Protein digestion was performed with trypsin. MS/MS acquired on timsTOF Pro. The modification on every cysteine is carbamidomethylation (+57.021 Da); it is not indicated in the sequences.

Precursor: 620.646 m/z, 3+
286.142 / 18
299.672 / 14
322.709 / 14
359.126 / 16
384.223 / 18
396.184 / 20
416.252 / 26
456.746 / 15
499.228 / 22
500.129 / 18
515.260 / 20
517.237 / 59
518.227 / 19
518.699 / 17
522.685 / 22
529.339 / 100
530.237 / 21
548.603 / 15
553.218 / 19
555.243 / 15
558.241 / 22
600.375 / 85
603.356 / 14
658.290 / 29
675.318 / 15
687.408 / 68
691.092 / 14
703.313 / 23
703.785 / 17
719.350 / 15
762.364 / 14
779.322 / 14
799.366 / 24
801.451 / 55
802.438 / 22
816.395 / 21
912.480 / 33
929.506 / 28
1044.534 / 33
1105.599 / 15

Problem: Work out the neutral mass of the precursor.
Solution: 1858.916 Da, which is the difference m/z − 1.00728 multiplied by 3.

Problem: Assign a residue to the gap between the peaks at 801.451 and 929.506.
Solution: The gap is 128.055, which matches glutamine (Q), residue mass 128.059.

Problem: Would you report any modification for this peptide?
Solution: None to report.

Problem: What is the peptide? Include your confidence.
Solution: MGSLQWIDQNSALLQR
Reliability: 99%

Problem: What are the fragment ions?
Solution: 416.252 y3, 456.746 y8-NH3(2+), 499.228 b5-H2O, 517.237 b5, 529.339 y4, 600.375 y5, 675.318 a6, 687.408 y6, 703.313 b6, 799.366 b7-NH3, 801.451 y7, 816.395 b7, 912.480 y8-NH3, 929.506 y8, 1044.534 y9

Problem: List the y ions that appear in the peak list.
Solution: y3, y4, y5, y6, y7, y8 and y9.

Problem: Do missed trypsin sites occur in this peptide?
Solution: None were missed.

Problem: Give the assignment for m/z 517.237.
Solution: The peak at m/z 517.237 belongs to b5, i.e. the first 5 residues (MGSLQ), charge 1+.

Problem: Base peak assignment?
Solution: m/z 529.339 corresponds to y4, i.e. the last 4 residues (LLQR), charge 1+.